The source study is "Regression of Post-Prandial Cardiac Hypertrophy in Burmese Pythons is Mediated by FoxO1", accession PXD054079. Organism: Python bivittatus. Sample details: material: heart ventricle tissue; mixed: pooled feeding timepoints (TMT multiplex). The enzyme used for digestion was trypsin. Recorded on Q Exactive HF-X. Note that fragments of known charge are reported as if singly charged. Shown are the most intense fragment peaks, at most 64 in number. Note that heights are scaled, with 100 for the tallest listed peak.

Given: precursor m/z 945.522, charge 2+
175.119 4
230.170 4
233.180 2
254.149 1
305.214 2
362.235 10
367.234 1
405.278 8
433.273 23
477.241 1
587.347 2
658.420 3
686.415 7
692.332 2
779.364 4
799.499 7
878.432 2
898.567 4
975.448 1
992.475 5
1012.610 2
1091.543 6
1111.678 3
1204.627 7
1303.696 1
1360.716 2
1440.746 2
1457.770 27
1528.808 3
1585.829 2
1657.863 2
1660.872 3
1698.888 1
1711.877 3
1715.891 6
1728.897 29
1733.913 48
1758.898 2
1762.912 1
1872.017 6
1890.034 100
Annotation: 175.119 y1, 477.241 y4, 692.332 y6, 779.364 y7, 878.432 y8, 992.475 y9, 1091.543 y10, 1204.627 y11, 1303.696 y12, 1360.716 y13, 1457.770 y14, 1528.808 y15, 362.235 b1, 433.273 b2, 587.347 b4, 686.415 b5, 799.499 b6, 898.567 b7, 1012.610 b8, 1111.678 b9, 975.448 y9-NH3, 1440.746 y14-NH3, 1698.888 b15-NH3, 405.278 a2, 658.420 a5, 1890.034 prec, 254.149 internal-PGV, 367.234 internal-PGVI, 305.214 tag ion
Possible sequences:
* [+304.2071]-GAPGVIVNVSSQSSQR, confident
Modifications: a TMTpro tag on the N-terminus | Formula: C73[13C]7H137N23[15N]2O27 | Monoisotopic mass: 1889.0291 Da | Intensity explained: 69% | Cleavages seen: 12 of 15 | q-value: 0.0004 | Organism: Python bivittatus | Measured neutral mass: 1889.029 Da | Order not shown by the fragments: S11-Q12, S13-Q15